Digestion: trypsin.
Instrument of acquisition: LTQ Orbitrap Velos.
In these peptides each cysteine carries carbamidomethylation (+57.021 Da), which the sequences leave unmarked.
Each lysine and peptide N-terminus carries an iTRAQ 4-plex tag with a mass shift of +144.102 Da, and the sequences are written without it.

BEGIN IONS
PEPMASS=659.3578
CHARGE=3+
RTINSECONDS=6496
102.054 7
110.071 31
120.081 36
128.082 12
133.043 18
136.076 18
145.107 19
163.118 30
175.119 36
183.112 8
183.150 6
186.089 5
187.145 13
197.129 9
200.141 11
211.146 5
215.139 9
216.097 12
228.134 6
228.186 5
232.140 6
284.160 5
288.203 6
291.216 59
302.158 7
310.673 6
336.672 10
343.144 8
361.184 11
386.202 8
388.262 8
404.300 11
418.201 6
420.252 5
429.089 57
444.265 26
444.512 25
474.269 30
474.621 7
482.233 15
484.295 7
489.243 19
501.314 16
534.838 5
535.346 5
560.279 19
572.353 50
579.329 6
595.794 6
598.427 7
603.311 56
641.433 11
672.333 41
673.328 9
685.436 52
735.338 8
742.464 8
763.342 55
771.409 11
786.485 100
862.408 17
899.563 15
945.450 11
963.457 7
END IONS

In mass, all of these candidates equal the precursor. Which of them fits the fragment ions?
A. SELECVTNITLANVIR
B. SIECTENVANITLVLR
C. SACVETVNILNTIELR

Candidate A: SELECVTNITLANVIR.

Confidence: high, 99%
Peak identities:
  102.05 immonium E
  133.04 immonium C(cam)
  175.12 y1
  186.09 int AN
  187.15 int IT-CO
  197.13 int IT-H2O
  200.14 int NI-CO
  215.14 int IT
  216.10 int TN
  228.13 int NI
  232.14 b1
  288.20 y2
  361.18 b2
  474.27 b3
  501.31 y4
  572.35 y5
  603.31 b4
  685.44 y6
  763.34 b5
  786.49 y7
  862.41 b6
  899.56 y8
  945.45 b7-H2O
  963.46 b7